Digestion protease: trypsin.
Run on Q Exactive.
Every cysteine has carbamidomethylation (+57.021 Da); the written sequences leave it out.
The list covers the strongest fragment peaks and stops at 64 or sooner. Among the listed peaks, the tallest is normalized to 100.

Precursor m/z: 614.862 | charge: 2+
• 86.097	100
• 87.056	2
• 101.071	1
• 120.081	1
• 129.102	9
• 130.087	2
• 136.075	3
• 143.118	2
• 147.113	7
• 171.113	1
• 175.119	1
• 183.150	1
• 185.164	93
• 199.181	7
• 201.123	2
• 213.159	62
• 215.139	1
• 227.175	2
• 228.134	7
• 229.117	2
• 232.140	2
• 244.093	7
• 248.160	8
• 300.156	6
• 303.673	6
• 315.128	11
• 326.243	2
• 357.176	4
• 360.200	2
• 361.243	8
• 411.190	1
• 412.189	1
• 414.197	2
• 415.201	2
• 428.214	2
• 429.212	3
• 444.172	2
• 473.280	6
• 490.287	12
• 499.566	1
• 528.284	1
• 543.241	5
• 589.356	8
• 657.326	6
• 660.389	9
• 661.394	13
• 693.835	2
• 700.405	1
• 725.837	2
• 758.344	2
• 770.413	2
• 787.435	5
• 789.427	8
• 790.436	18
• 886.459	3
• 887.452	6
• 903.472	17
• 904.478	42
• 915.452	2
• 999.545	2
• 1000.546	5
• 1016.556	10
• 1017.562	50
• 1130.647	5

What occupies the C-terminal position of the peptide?
Residue: lysine (K).

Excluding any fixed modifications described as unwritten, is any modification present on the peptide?
No, nothing to report.

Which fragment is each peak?
* 147.113 = y(1)
* 248.160 = y(2)
* 361.243 = y(3)
* 490.287 = y(4)
* 589.356 = y(5)
* 660.389 = y(6)
* 789.427 = y(7)
* 903.472 = y(8)
* 1016.556 = y(9)
* 213.159 = b(2)
* 326.243 = b(3)
* 129.102 = y(1)-H2O
* 130.087 = y(1)-NH3
* 886.459 = y(8)-NH3
* 999.545 = y(9)-NH3
* 185.164 = a(2)
* 143.118 = internal AV-CO
* 171.113 = internal AV
* 199.181 = internal II-CO
* 201.123 = internal VE-CO
* 215.139 = internal LT
* 227.175 = internal II
* 228.134 = internal IN
* 229.117 = internal VE
* 244.093 = internal NE
* 300.156 = internal EAV
* 315.128 = internal NEA
* 357.176 = internal INE
* 414.197 = internal NEAV
* 428.214 = internal INEA
* 86.097 = L/I immonium
* 87.056 = N immonium

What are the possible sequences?
VIINEAVELTK
Confidence in the match: 99%

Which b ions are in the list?
b2 and b3.

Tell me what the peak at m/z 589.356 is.
m/z 589.356 is due to y(5), that is, the last 5 residues (VELTK), charge 1+.

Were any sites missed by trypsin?
No.